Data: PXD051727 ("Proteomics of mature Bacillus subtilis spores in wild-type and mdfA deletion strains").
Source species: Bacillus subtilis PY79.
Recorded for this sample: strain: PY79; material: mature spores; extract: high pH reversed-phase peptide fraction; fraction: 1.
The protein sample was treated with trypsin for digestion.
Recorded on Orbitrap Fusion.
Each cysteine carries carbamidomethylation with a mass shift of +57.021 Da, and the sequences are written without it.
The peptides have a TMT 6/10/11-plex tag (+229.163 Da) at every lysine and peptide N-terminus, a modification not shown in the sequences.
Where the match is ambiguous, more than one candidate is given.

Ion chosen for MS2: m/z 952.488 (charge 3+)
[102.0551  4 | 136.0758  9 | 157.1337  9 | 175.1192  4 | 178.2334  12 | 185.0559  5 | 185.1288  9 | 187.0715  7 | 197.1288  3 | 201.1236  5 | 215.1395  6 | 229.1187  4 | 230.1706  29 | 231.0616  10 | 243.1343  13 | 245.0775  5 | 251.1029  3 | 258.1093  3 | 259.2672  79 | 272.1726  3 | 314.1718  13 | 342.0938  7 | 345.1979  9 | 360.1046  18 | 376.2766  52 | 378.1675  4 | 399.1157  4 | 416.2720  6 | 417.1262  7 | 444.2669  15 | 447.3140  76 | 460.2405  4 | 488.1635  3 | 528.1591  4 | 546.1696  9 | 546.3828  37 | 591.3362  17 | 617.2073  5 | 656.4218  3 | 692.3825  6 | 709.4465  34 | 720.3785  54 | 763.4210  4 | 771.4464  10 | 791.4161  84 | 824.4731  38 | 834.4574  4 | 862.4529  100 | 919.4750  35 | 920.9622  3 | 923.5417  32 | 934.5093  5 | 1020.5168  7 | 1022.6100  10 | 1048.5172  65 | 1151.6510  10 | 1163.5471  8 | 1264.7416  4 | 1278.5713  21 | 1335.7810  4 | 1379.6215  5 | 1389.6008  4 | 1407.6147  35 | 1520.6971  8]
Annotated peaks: 376.2766 -> y1 +K, 447.3140 -> y2 +A, 546.3828 -> y3 +V, 709.4465 -> y4 +Y, 824.4731 -> y5 +D, 923.5417 -> y6 +V, 1022.6100 -> y7 +V, 1151.6510 -> y8 +E, 1264.7416 -> y9 +L, 1335.7810 -> y10 +A, 345.1979 -> b1 +D, 444.2669 -> b2 +V, 591.3362 -> b3 +F, 720.3785 -> b4 +E, 791.4161 -> b5 +A, 862.4529 -> b6 +A, 919.4750 -> b7 +G, 1048.5172 -> b8 +E, 1163.5471 -> b9 +N[+0.9840], 1278.5713 -> b10 +D, 1407.6147 -> b11 +E, 1520.6971 -> b12 +I, 1389.6008 -> b11-H2O, 416.2720 -> a2, 692.3825 -> a4, 763.4210 -> a5, 834.4574 -> a6, 1020.5168 -> a8, 1379.6215 -> a11, 157.1337 -> int IA-CO, 185.1288 -> int IA, 187.0715 -> int GE, 201.1236 -> int EV-CO, 215.1395 -> int EI-CO, 229.1187 -> int EV, 231.0616 -> int N[+0.9840]D, 243.1343 -> int EI, 245.0775 -> int EN[+0.9840], 258.1093 -> int AGE, 314.1718 -> int EIA, 342.0938 -> int EN[+0.9840]D-H2O, 360.1046 -> int EN[+0.9840]D, 378.1675 -> int VDY, 417.1262 -> int GEN[+0.9840]D, 102.0551 -> imm E, 136.0758 -> imm Y, 230.1706 -> tag ion
Assignment: DVFEAAGEN[+0.9840]DEIALEVVDYVAK, probability 99%
Formula: C122[13C]8H201N25[15N]2O44 | Intensity explained: 85% | Source protein: Glucokinase (glcK, P54495) | Protein positions: 219-240 | Precursor neutral mass: 2854.442 Da | Order taken from the database: none